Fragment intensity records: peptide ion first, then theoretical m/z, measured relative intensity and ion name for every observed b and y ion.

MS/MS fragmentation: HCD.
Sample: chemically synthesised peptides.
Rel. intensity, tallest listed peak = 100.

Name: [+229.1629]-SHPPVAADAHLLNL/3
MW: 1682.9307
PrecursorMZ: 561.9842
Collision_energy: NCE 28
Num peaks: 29
132.1019 2 y1
227.6342 4 b2^2
246.1448 13 y2
276.1606 6 b3^2
317.2022 4 b1
324.6870 3 b4^2
359.2289 6 y3
374.2212 23 b5^2
409.7397 12 b6^2
445.2583 3 b7^2
454.2611 100 b2
472.3130 2 y4
502.7718 24 b8^2
538.2903 25 b9^2
567.3193 3 y11^2
606.8198 43 b10^2
609.3719 2 y5
615.8457 50 y12^2
663.3618 19 b11^2
680.4090 4 y6
719.9039 12 b12^2
776.9253 6 b13^2
795.4359 2 y7
866.4730 4 y8
937.5101 7 y9
1004.5363 1 b8
1036.5786 3 y10
1075.5734 4 b9
1133.6313 5 y11

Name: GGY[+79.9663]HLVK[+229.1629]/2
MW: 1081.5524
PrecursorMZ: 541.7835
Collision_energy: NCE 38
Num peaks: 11
358.0799 12 b3
363.2472 35 y4^2
376.2757 73 y1
475.3441 100 y2
484.7620 9 y5^2
495.1388 41 b4
513.2728 5 y6^2
588.4282 67 y3
608.2228 26 b5
707.2913 10 b6
725.4871 8 y4

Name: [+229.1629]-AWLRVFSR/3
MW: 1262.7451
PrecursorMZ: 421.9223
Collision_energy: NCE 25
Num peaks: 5
378.7395 100 b4^2
409.2194 100 y3
487.2866 100 b2
508.2878 100 y4
545.3240 100 b7^2

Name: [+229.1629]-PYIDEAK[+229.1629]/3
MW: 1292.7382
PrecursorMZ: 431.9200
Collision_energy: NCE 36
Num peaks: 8
376.2757 60 y1
447.3128 47 y2
490.2863 100 b2
576.3555 39 y3
603.3704 3 b3
691.3824 47 y4
718.3973 4 b4
804.4664 7 y5

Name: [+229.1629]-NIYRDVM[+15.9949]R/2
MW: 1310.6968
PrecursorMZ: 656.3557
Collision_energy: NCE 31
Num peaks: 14
175.1190 47 y1
344.2131 6 b1
421.2228 51 y3
446.2479 8 b5^2
457.2972 7 b2
495.7821 4 b6^2
536.2497 7 y4
569.2999 17 b7^2
620.3605 5 b3
776.4617 13 b4
855.4141 2 y6
891.4886 100 b5
990.5570 4 b6
1137.5924 16 b7

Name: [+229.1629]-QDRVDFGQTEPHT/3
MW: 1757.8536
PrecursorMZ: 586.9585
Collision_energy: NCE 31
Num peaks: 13
120.0811 1 imm. F
257.1244 7 y2
315.1821 2 b3^2
354.1772 23 y3
422.2297 29 b5^2
473.2557 4 b2
495.7639 2 b6^2
524.2747 2 b7^2
588.3040 13 b8^2
638.8278 16 b9^2
703.3491 100 b10^2
751.8755 13 b11^2
916.4159 2 y8

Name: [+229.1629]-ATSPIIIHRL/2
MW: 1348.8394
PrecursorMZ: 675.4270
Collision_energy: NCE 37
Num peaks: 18
288.2030 23 y2
301.2073 69 b1
402.2550 42 b2
425.2619 31 y3
489.2870 57 b3
531.8291 14 b8^2
538.3460 21 y4
586.3398 4 b4
609.8796 69 b9^2
651.4301 11 y5
699.4238 79 b5
764.5141 4 y6
812.5079 100 b6
861.5669 48 y7
925.5920 71 b7
948.5989 30 y8
1049.6466 42 y9
1062.6509 13 b8